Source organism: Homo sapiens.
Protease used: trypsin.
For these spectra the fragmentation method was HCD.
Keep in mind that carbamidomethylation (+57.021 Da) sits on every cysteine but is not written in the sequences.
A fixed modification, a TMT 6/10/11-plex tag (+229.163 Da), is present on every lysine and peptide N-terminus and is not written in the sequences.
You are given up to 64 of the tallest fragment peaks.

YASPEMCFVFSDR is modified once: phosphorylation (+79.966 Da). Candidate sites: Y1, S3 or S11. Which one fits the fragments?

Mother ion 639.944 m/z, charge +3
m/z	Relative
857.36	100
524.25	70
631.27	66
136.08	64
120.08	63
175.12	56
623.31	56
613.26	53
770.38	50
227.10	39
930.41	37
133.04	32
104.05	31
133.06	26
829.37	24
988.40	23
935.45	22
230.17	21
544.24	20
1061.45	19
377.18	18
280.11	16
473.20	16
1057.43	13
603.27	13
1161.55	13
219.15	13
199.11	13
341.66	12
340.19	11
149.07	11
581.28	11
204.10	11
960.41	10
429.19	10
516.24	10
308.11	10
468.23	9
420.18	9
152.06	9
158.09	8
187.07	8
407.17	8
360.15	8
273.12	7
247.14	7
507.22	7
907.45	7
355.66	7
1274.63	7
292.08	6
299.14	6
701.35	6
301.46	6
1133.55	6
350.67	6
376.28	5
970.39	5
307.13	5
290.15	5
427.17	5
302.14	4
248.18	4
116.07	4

Modified at Y1: Y[+79.9663]ASPEMCFVFSDR. It is Y1, and not S3, that fits b1 at 473.20 and b2 at 544.24. The site that agrees with y4 at 524.25, b3 at 631.27 and b5 at 857.36 is Y1 and not S11.

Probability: 0.99
Fragment ions: 175.12 is y1, 290.15 is y2, 377.18 is y3, 524.25 is y4, 623.31 is y5, 770.38 is y6, 930.41 is y7, 1061.45 is y8, 473.20 is b1, 544.24 is b2, 631.27 is b3, 857.36 is b5, 988.40 is b6, 158.09 is y1-NH3, 273.12 is y2-NH3, 360.15 is y3-NH3, 507.22 is y4-NH3, 613.26 is b3-H2O, 970.39 is b6-H2O, 516.24 is a2, 603.27 is a3, 829.37 is a5, 960.41 is a6, 199.11 is PE-CO internal, 219.15 is FV-CO internal, 227.10 is PE internal, 247.14 is FV internal, 280.11 is CF-CO internal, 292.08 is MC internal, 308.11 is CF internal, 407.17 is CFV internal, 104.05 is immonium M, 120.08 is immonium F, 133.04 is immonium C(cam), 136.08 is immonium Y, 230.17 is whole tag